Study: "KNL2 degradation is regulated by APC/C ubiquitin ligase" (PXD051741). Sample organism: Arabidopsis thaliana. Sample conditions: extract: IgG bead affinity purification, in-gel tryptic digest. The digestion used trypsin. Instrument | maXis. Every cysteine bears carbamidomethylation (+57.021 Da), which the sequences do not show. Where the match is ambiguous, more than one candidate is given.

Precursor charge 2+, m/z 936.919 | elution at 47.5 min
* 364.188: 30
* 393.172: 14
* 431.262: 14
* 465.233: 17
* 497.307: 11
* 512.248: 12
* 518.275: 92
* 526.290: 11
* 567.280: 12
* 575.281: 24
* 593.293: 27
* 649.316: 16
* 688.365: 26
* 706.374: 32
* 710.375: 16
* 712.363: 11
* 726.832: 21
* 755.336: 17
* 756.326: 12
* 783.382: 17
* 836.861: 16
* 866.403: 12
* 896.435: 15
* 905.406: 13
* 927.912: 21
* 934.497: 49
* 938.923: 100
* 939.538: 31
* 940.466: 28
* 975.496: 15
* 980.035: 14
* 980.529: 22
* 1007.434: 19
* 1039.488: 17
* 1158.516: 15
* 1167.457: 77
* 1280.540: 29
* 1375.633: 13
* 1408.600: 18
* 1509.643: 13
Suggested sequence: SLYTQLCQDDMPM(+15.99)VR
Certainty: 98%
Competing matches: none found
Observed mass: 1871.823 Da
Ion assignments:
364.188  b3
465.233  b4
518.275  y4
575.281  b5-H2O
593.293  b5
649.316  y5
688.365  b6-H2O
706.374  b6
755.336  y12++
836.861  y13++
866.403  b7
927.912  parent-H2O++
1007.434  y8
1167.457  y9
1280.540  y10
1408.600  y11
1509.643  y12